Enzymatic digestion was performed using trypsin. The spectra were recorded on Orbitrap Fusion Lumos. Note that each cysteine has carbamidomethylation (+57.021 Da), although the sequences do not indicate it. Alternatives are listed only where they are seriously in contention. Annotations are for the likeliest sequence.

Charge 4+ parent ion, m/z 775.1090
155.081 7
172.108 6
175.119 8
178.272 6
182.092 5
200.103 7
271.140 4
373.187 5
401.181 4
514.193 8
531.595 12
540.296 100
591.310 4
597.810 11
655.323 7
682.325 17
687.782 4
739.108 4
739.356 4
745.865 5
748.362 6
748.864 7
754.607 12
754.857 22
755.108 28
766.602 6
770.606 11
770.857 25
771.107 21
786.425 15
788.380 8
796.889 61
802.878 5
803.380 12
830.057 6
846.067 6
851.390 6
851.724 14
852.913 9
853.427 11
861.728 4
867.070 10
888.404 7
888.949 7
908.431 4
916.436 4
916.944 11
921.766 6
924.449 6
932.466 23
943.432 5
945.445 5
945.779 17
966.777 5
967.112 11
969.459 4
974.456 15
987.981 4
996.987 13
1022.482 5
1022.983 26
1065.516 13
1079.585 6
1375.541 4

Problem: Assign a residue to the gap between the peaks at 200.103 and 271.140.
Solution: A gap of 71.037 fits alanine (A), residue mass 71.037.

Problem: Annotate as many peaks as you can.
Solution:
540.296 → y8^2+
796.889 → y12^2+
770.857 → parent-NH3^4+
932.466 → y15^2+
771.107 → parent-NH3^4+ M+1
786.425 → y6
851.724 → y20^3+ M+1
996.987 → y16^2+
1065.516 → y17^2+
531.595 → y12^3+
853.427 → y13^2+
770.606 → parent-H2O^4+
967.112 → y23^3+ M+1
597.810 → y9^2+
788.380 → y12-NH3^2+
514.193 → int. PWDD
175.119 → y1
888.949 → y14^2+
748.864 → y11^2+ M+1
655.323 → y10^2+
200.103 → b2
172.108 → a2
851.390 → y20^3+
748.362 → y11^2+
1079.585 → y8
182.092 → b2-H2O
966.777 → y23^3+
271.140 → b3
987.981 → y16-H2O^2+
687.782 → b12-H2O^2+
401.181 → b4-NH3
739.356 → y11-H2O^2+
1375.541 → b12-NH3

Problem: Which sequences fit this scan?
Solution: QAAFQM(+15.99)QM(+15.99)HESALPWDDHRPQVTWR (0.99)

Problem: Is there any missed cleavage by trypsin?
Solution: There are none.

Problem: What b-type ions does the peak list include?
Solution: b2 and b3.